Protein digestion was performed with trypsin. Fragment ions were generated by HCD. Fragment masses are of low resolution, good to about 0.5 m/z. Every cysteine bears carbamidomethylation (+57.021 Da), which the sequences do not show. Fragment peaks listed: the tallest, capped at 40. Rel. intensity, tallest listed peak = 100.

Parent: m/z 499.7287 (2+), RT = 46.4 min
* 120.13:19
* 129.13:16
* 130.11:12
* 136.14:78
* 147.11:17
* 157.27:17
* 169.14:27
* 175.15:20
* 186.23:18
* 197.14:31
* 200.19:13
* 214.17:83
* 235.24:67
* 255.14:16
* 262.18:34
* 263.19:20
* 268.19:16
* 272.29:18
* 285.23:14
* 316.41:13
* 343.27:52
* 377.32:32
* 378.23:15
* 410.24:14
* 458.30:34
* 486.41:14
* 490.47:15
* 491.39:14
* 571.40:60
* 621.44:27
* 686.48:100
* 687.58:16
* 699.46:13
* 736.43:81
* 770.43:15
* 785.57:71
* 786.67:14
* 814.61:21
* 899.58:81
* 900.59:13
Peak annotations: y1 +K = 147.11, y2 +D = 262.18, y3 +D = 377.32, y4 +I = 490.47, y5 +M = 621.44, y6 +D = 736.43, y7 +Y = 899.58, y1-H2O = 129.13, a2 = 235.24, immonium Y = 136.14, y7 isotope = 900.59
Peptide: VYDMIDDK
Probability correct: 99%
Modifications: none
Elemental formula: C43H67N9O16S
Bonds covered: 7 of 7
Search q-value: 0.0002
Protein: Polyphosphate kinase-2-related domain-containing protein (DR_0132, Q9RY20)
Position in protein: 133-140
Protein's organism: Deinococcus radiodurans
Order not fixed by the main ion series: none